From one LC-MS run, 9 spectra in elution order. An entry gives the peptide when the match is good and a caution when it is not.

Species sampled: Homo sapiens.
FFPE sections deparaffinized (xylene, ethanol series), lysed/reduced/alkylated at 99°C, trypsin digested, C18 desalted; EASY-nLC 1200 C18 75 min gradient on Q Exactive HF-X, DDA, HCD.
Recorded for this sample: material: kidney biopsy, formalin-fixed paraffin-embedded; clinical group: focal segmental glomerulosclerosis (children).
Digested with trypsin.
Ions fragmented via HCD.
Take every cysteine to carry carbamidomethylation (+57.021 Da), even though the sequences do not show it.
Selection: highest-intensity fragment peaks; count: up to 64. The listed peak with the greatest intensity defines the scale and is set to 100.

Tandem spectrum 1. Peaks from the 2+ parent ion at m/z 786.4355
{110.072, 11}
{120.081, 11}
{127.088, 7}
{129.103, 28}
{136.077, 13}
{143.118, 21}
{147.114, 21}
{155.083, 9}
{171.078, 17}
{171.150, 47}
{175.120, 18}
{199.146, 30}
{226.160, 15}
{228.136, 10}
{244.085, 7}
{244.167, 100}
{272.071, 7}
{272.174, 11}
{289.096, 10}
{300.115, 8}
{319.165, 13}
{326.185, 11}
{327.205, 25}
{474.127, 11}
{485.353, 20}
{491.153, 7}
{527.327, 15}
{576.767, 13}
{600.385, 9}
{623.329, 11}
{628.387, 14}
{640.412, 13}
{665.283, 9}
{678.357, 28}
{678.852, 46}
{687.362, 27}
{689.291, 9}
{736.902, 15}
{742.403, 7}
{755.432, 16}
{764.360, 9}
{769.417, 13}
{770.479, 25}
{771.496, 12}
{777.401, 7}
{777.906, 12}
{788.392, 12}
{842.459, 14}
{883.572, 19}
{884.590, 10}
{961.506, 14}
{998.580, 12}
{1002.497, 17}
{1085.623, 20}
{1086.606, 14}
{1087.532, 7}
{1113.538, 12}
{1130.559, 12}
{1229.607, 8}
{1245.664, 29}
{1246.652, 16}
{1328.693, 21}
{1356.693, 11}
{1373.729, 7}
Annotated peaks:
  147.114 y1 +K
  244.167 y2 +P
  485.353 y4 +K[+14.0157]V
  600.385 y5 +D
  770.479 y7 +GL
  883.572 y8 +L
  998.580 y9 +D
  1085.623 y10 +S
  1245.664 y11 +C
  623.329 y11^2
  1373.729 y12 +Q
  687.362 y12^2
  736.902 y13^2 +V
  199.146 b2 +VV
  327.205 b3 +Q
  689.291 b6 +CSD
  1087.532 b10
  1229.607 b11 +K[+14.0157]
  1328.693 b12 +V
  129.103 y1-18
  1356.693 y12-17
  678.357 y12-18^2
  678.852 y12-17^2
  171.150 a2
  777.906 precursor-17^2
  228.136 int VQ
  289.096 int QC
What it could be:
#1 VVQCSDLGLDK[+14.0157]VPK (good)
Elemental formula: C68H118N18O22S
Matched intensity: 58%
Cleavages seen: 12 of 13
Observed mass: 1570.856 Da

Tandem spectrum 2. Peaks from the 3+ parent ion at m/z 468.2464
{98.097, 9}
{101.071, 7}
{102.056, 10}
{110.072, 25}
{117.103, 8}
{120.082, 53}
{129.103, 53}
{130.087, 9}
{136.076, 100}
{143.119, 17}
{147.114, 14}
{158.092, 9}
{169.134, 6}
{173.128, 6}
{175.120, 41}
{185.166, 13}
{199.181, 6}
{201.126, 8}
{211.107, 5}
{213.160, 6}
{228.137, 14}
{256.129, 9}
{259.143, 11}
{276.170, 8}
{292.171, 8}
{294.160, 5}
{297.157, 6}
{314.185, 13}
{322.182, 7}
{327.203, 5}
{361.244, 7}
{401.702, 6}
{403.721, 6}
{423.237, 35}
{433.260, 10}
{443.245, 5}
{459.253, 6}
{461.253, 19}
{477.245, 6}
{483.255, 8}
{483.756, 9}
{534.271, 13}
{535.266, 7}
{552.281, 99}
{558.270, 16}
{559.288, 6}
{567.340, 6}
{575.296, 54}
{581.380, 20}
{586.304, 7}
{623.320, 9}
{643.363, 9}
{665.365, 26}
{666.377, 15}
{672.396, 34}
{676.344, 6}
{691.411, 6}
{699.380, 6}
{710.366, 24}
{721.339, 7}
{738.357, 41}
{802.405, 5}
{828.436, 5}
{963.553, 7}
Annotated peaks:
  175.120 y1 +R
  276.170 y2 +T
  423.237 y3 +F
  552.281 y4 +E
  665.365 y5 +I
  828.436 y6 +Y
  314.185 b3 +K[+14.0157]GN
  461.253 b4 +F
  575.296 b5 +N
  738.357 b6 +Y
  158.092 y1-17
  259.143 y2-17
  534.271 y4-18
  297.157 b3-17
  443.245 b4-18
  558.270 b5-17
  721.339 b6-17
  433.260 a4
  710.366 a6
  102.056 Imm-E
  120.082 Imm-F
  136.076 Imm-Y
What it could be:
#1 K[+14.0157]GNFNYIEFTR (good)
Elemental formula: C65H95N17O18
Matched intensity: 58%
Cleavages seen: 8 of 10
Observed mass: 1401.717 Da

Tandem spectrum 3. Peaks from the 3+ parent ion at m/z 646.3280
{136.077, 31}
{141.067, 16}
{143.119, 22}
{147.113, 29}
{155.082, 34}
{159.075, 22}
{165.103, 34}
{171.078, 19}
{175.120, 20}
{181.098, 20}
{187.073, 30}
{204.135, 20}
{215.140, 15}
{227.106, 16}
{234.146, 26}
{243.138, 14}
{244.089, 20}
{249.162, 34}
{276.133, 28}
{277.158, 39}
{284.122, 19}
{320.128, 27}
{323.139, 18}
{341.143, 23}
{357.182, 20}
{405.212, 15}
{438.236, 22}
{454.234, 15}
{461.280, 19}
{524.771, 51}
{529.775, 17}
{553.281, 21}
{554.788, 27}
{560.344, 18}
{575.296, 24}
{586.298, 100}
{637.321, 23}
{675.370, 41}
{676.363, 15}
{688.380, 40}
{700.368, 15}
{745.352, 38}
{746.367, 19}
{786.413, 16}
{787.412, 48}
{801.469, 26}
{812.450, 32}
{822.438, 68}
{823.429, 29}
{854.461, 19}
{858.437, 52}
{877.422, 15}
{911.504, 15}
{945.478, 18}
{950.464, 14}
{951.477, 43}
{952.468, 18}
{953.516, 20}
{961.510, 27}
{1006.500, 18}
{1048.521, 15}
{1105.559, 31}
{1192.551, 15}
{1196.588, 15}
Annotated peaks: no assignments
What it could be: no reliable match
Observed mass: 1935.962 Da

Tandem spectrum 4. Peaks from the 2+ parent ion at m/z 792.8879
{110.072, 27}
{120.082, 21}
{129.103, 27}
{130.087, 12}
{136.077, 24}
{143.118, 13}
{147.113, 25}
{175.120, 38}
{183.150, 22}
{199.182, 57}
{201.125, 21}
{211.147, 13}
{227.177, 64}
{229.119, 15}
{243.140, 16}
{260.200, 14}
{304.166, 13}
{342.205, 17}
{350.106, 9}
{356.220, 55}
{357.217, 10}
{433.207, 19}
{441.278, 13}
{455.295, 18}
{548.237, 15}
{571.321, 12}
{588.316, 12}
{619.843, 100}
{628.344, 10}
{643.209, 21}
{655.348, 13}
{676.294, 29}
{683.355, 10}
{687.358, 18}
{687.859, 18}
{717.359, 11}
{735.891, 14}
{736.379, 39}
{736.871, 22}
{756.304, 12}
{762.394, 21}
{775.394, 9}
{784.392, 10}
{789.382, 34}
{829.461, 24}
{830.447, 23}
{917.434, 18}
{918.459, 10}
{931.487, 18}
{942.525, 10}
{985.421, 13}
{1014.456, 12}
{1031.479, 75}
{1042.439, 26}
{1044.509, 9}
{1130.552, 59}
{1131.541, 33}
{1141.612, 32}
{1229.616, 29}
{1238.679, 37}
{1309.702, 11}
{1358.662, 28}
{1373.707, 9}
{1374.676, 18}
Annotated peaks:
  147.113 y1 +K
  260.200 y2 +L
  829.461 y8
  942.525 y9 +I
  643.209 b5
  756.304 b6 +I
  985.421 b9 +SAA
  1042.439 b10 +G
  129.103 y1-18
  130.087 y1-17
  110.072 Imm-H
What it could be:
#1 [+27.9949]-CTTDHISAAGPWLK (speculative)
Observed mass: 1583.761 Da

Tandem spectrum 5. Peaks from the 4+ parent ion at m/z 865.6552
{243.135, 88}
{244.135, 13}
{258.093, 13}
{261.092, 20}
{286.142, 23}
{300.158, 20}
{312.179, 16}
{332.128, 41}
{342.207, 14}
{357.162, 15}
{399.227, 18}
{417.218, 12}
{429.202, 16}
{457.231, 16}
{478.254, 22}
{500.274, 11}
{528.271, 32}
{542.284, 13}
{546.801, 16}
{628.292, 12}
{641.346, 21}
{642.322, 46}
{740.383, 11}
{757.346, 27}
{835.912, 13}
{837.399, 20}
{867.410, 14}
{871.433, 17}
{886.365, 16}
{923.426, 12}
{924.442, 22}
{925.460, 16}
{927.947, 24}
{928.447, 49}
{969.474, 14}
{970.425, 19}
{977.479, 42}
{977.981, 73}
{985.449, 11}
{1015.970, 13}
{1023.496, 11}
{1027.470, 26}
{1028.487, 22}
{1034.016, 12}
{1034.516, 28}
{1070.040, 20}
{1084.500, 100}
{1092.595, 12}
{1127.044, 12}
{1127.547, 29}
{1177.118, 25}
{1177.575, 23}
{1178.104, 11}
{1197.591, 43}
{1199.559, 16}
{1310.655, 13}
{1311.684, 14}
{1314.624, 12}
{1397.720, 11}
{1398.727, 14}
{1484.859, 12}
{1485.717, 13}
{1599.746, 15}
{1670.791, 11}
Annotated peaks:
  478.254 y4
  837.399 y7 +PFN[+0.9840]
  924.442 y8 +S
  1023.496 y9 +V
  1314.624 y11 +YQ
  1015.970 y17^2
  261.092 b2 +ME
  332.128 b3 +A
What it could be:
#1 MEAIPCVVGDEEVWTSDVQYQVSPFN[+0.9840]HGHK (good)
Elemental formula: C152H223N39O50S2
Matched intensity: 11%
Cleavages seen: 8 of 29
Observed mass: 3458.592 Da

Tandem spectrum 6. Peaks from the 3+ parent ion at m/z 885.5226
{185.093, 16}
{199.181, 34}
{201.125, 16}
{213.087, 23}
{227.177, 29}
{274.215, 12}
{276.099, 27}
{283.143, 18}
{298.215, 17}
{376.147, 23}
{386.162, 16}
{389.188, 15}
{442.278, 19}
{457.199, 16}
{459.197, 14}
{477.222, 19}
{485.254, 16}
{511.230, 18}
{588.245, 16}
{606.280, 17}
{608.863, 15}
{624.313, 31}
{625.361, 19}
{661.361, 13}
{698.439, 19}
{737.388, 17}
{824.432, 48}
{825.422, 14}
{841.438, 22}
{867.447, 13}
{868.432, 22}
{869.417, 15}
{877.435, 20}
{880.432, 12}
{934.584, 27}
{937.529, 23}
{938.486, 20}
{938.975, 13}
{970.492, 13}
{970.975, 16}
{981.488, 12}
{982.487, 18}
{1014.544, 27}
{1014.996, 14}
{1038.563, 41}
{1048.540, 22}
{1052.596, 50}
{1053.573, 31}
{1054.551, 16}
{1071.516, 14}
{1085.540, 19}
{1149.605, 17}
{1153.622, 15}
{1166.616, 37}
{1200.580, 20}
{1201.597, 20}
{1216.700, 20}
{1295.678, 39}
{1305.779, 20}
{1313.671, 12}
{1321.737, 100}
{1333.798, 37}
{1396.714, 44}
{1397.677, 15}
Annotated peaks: no assignments
What it could be: no peptide assigned
Observed mass: 2653.546 Da

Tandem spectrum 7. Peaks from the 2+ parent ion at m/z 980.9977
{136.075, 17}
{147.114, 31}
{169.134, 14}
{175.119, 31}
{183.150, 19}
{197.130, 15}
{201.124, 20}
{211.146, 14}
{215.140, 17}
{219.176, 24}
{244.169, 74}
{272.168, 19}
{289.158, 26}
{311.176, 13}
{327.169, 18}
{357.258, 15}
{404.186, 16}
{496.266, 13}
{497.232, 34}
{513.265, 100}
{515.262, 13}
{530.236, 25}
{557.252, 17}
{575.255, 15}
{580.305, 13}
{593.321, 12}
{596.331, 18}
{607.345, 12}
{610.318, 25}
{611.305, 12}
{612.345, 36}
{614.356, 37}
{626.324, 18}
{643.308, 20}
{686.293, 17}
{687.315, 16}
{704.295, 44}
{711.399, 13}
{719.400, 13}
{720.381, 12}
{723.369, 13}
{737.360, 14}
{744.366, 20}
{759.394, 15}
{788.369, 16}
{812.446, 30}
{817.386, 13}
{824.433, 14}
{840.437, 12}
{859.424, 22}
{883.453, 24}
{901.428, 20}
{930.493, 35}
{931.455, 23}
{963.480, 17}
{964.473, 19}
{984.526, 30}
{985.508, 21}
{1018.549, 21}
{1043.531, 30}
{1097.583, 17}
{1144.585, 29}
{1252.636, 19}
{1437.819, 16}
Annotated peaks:
  147.114 y1 +K
  244.169 y2 +P
  357.258 y3 +L
  859.424 y7
  930.493 y8 +A
  1144.585 y10 +TL
  289.158 b2 +[+27.9949]-FL
  404.186 b3 +D
  575.255 b5 +GN
  704.295 b6 +E
  817.386 b7 +L
  557.252 b5-18
  686.293 b6-18
What it could be:
#1 [+27.9949]-FLDGNELTLADCNLLPK (good)
Elemental formula: C86H137N21O29S
Matched intensity: 25%
Cleavages seen: 10 of 16
Observed mass: 1959.981 Da

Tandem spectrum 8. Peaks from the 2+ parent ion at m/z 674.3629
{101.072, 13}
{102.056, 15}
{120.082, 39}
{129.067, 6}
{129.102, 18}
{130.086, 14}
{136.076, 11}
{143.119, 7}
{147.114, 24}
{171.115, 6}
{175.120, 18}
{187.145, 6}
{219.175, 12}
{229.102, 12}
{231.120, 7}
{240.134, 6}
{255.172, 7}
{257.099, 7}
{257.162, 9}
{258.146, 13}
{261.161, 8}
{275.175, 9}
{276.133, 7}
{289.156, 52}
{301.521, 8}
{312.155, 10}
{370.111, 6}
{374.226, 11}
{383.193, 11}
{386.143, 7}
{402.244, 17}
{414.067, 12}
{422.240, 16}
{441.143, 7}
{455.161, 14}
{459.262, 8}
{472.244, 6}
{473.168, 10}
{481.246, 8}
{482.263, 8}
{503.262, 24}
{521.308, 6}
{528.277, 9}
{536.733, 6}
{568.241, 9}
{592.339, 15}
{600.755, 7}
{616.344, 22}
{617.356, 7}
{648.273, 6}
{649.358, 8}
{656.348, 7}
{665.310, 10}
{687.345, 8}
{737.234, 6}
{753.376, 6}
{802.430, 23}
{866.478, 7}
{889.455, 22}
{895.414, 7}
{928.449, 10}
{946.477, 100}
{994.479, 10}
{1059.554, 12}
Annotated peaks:
  175.120 y1 +R
  503.262 y4 +EQA
  616.344 y5 +L
  802.430 y6 +W
  889.455 y7 +S
  946.477 y8 +G
  1059.554 y9 +L
  289.156 b2 +[+27.9949]-FL
  402.244 b3 +L
  459.262 b4 +G
  261.161 a2
  143.119 int LG-28
  171.115 int LG
  240.134 int LGS-18
  258.146 int LGS
  101.072 Imm-Q
  102.056 Imm-E
  120.082 Imm-F
What it could be:
#1 [+27.9949]-FLLGSWLEQAR (good)
Elemental formula: C63H94N16O17
Matched intensity: 49%
Cleavages seen: 7 of 10
Observed mass: 1346.711 Da

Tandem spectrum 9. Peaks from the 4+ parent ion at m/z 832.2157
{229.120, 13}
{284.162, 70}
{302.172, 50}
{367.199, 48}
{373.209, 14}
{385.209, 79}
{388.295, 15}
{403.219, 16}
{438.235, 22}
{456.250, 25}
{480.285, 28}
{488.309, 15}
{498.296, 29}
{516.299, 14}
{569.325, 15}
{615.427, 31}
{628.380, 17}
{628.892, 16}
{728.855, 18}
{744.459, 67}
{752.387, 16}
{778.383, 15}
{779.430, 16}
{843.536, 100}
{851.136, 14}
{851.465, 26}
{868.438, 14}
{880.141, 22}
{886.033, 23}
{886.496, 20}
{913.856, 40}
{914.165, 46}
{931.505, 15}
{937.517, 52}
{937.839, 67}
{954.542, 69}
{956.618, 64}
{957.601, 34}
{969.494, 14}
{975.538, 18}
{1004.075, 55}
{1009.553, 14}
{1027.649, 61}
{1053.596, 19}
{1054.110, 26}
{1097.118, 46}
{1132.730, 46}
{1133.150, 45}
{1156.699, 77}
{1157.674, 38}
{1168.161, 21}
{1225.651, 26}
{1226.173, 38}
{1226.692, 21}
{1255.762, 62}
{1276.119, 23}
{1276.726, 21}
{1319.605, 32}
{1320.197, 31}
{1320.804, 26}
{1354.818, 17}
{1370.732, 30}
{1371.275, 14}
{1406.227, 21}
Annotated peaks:
  388.295 y3 +K[+14.0157]VK
  615.427 y5 +NL
  744.459 y6 +E
  843.536 y7 +V
  956.618 y8 +I
  1027.649 y9 +A
  1156.699 y10 +E
  1255.762 y11 +V
  628.380 y11^2
  1354.818 y12 +V
  954.542 y17^2
  1004.075 y18^2 +V
  1053.596 y19^2 +V
  1097.118 y20^2 +S
  1168.161 y22^2 +AA
  851.136 y24^3 +TD
  880.141 y25^3 +S
  937.517 y27^3 +AT
  302.172 b3 +TLS
  403.219 b4 +T
  516.299 b5 +I
  284.162 b3-18
  385.209 b4-18
  498.296 b5-18
  569.325 b6-18
  488.309 a5
  229.120 int DL
  373.209 int STIA
  851.465 y24^3 iso1
What it could be:
#1 TLSTIATSTDAASVVHSTDLVVEAIVENLK[+14.0157]VK (fair)
#2 TLSTIATSTDAASVVHSTDLVVEAIVENLKVK[+14.0157] (speculative)
Positional isomers that this scan does not fully resolve.
Observed mass: 3324.834 Da